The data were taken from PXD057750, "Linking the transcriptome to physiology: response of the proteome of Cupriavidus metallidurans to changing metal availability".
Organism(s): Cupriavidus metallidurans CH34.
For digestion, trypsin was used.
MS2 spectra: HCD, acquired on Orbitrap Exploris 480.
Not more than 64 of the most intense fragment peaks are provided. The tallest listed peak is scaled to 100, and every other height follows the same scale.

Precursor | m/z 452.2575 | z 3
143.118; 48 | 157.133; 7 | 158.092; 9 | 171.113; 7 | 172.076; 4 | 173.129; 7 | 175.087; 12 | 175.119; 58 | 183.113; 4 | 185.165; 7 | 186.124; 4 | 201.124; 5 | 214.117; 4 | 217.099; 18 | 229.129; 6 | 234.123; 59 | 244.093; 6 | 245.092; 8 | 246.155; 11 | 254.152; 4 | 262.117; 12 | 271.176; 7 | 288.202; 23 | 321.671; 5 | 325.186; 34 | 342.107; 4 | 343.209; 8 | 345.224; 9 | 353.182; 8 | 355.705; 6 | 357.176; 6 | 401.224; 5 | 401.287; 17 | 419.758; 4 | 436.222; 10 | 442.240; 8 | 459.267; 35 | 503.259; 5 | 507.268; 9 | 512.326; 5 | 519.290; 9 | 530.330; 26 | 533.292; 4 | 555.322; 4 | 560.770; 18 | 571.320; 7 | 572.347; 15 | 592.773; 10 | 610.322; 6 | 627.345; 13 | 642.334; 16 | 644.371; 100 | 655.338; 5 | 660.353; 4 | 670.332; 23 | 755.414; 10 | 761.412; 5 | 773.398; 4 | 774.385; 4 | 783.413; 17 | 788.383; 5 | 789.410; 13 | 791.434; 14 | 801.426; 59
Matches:
#1 [+57.0215]-LAHGAYLINVAR - about even
#2 LAH[+57.0215]GAYLINVAR - less likely
Positional isomers that this scan does not fully resolve.
Ion assignments (top candidate): y(1) = 175.119, y(2) = 246.155, y(3) = 345.224, y(4) = 459.267, y(5) = 572.347, b(1) = 171.113, b(5) = 507.268, b(6) = 670.332, b(7) = 783.413, y(1)-17 = 158.092, y(2)-17 = 229.129, y(4)-17 = 442.240, y(5)-17 = 555.322, a(1) = 143.118, a(6) = 642.334, a(7) = 755.414